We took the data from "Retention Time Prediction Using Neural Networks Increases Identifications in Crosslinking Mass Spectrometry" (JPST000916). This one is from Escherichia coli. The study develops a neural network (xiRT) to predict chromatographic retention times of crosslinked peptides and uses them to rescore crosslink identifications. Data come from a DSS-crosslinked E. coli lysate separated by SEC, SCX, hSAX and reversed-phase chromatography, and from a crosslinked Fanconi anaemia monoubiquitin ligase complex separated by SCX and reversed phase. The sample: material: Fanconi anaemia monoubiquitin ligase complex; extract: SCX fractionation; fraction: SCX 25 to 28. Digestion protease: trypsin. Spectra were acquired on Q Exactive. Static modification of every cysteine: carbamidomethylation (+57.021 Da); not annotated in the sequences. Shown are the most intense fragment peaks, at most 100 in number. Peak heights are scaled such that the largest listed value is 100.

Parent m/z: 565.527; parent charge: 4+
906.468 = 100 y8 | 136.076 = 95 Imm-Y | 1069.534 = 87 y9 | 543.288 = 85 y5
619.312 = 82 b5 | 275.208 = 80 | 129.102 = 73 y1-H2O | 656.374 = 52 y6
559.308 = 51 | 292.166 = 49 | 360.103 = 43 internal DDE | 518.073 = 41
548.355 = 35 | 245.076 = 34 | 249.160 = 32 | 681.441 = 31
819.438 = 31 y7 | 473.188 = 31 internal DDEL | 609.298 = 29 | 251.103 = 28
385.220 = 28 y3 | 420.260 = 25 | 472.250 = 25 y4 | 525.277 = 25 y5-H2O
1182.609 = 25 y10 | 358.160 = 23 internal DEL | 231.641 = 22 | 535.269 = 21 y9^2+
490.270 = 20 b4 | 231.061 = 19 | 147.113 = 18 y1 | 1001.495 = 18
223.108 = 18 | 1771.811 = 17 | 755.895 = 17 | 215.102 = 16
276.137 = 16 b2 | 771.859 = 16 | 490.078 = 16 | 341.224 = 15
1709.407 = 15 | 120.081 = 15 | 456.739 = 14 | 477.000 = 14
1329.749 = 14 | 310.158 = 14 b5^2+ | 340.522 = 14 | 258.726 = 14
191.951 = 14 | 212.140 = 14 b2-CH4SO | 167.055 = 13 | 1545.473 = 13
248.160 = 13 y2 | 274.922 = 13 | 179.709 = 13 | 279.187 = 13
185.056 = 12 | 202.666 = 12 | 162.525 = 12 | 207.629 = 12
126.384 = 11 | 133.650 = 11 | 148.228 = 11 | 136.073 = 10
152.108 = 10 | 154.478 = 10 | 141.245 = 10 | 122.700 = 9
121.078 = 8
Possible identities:
  M[+15.9949]KTIEVDDELYSYIASHTK: 0.99
PTMs: oxidation on M1; Formula: C99H155N23O35S; Cleavages seen: 13 of 18; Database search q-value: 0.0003; Source protein: Negative modulator of initiation of replication (seqA, P0AFY8); Protein positions: 1-19; Organism: Escherichia coli; Measured neutral mass: 2258.079 Da; Residues the ladder does not order: M1-K2, T3-I4, V6-E9